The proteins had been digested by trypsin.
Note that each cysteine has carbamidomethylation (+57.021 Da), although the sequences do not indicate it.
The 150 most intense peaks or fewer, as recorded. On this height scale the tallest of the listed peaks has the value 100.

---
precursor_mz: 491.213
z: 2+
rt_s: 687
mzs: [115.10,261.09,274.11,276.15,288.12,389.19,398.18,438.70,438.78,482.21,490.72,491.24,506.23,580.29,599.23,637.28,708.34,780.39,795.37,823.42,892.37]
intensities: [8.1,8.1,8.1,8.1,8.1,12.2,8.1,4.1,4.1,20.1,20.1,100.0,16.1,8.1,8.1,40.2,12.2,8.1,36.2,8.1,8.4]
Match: ADSAMTEEK - very high, 99%
Chemical formula: C38H64N10O18S | Share of listed intensity explained: 48% | Cleavages seen: 5 of 8
Peak assignments: 274.11 is b3, 276.15 is y2, 389.19 is y7-H2O++, 398.18 is y7++, 482.21 is precursor-H2O++, 506.23 is y4, 637.28 is y5, 708.34 is y6, 795.37 is y7, 892.37 is y8-H2O